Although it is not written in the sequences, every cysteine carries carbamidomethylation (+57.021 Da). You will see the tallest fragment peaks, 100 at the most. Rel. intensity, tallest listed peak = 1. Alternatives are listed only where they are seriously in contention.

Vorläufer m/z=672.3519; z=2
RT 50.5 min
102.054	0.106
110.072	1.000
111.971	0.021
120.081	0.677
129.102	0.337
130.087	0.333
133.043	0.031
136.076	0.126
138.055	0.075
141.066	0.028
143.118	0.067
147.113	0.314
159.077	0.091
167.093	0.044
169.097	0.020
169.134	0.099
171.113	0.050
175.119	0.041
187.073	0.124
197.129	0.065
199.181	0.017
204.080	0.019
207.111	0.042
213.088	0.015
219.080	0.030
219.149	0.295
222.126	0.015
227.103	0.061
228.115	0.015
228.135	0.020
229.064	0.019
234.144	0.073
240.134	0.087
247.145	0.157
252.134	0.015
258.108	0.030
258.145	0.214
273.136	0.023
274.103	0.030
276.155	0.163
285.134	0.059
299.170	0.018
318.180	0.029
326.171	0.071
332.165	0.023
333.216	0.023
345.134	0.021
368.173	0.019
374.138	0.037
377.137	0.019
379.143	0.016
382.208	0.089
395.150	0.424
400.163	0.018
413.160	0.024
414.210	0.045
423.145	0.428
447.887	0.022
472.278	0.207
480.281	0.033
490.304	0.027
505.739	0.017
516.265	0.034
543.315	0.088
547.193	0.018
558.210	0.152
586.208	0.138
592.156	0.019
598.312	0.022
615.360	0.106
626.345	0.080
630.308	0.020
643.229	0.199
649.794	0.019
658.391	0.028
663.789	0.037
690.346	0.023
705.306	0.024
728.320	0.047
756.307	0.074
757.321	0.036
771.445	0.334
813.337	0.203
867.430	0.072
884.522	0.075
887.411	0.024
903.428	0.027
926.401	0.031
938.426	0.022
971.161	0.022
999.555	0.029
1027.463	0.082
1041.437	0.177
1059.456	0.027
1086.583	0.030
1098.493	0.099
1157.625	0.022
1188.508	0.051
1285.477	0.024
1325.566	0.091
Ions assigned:
mz,ion
159.077,a2
175.119,y1
187.073,b2
258.108,b3
345.134,b4
615.360,y6
771.445,y8
884.522,y9
999.555,y10
1086.583,y11
1157.625,y12
Assignment: N(+0.98)AASDIGVAALNAR
Match probability: 50%
Competing matches: none of these 50%
Precursor neutral mass: 1342.689 Da

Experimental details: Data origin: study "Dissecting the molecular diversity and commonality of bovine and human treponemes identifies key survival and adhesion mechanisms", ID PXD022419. Sample details: organism: Treponema pedis; material: cell pellet. Protease for the digest: trypsin. Instrument | Q Exactive.